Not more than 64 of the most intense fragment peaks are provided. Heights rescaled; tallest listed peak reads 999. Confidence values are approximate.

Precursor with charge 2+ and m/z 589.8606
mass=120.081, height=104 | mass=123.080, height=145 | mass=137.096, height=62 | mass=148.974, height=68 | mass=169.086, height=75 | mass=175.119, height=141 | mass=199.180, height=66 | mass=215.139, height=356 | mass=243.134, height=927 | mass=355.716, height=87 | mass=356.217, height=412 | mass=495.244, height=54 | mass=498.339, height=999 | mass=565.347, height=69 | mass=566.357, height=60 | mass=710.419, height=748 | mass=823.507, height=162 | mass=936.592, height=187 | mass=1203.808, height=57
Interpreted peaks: 498.339 y_4, 243.134 b_2, 710.419 y_6, 356.217 b_3, 215.139 a_2, 936.592 y_8, 823.507 y_7, 175.119 y_1, 355.716 y_6²⁺, 566.357 b_5
Hits:
1. LELLPDPLLR | near certain, 99%
PTMs: none
Elemental formula: C55H95N13O15
Calculated mass: 1177.7071 Da
Error: -0.3 ppm
Intensity explained: 85%
Order taken from the database: L1-E2, P7-L9

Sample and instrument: Enzyme used for proteolysis: trypsin. The spectra were recorded with HCD fragmentation.